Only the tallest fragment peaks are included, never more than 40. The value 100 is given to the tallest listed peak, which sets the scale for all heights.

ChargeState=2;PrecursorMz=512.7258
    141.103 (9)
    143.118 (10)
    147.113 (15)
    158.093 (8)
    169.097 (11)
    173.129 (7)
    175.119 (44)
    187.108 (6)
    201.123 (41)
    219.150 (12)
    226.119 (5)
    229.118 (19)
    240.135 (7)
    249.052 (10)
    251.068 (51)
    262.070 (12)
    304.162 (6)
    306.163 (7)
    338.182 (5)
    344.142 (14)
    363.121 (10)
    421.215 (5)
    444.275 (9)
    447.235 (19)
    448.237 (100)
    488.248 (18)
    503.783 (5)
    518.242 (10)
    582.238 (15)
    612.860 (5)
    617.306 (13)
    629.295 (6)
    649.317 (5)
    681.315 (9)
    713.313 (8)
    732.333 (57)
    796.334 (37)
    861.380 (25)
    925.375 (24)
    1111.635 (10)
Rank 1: VEDVM(ox)MER
Confidence: 60%
Other contenders: VEDVMM(ox)ER (prob. 35%)
From protein: Laminin subunit beta-1 (LAMB1, P07942)
Species: Homo sapiens
Matched peaks under the best match:
    141.103 (9) = ?
    143.118 (10) = ?
    147.113 (15) = ?
    158.093 (8) = y(1)-NH3
    169.097 (11) = ?
    173.129 (7) = ?
    175.119 (44) = y(1)
    187.108 (6) = ?
    201.123 (41) = a(2)
    219.150 (12) = ?
    226.119 (5) = ?
    229.118 (19) = b(2)
    240.135 (7) = ?
    249.052 (10) = ?
    251.068 (51) = ?
    262.070 (12) = ?
    304.162 (6) = y(2)
    306.163 (7) = ?
    338.182 (5) = ?
    344.142 (14) = b(3)
    363.121 (10) = ?
    421.215 (5) = ?
    444.275 (9) = ?
    447.235 (19) = ?
    448.237 (100) = ?
    488.248 (18) = ?
    503.783 (5) = ?
    518.242 (10) = y(4)-CH4SO
    582.238 (15) = y(4)
    612.860 (5) = ?
    617.306 (13) = y(5)-CH4SO
    629.295 (6) = ?
    649.317 (5) = ?
    681.315 (9) = ?
    713.313 (8) = ?
    732.333 (57) = y(6)-CH4SO
    796.334 (37) = y(6)
    861.380 (25) = y(7)-CH4SO
    925.375 (24) = y(7)
    1111.635 (10) = ?

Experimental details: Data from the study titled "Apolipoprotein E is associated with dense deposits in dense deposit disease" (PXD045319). Organism(s): Homo sapiens. Conditions of this sample: material: laser-microdissected glomeruli (FFPE kidney biopsy); clinical group: C3 glomerulonephritis. Enzyme: trypsin.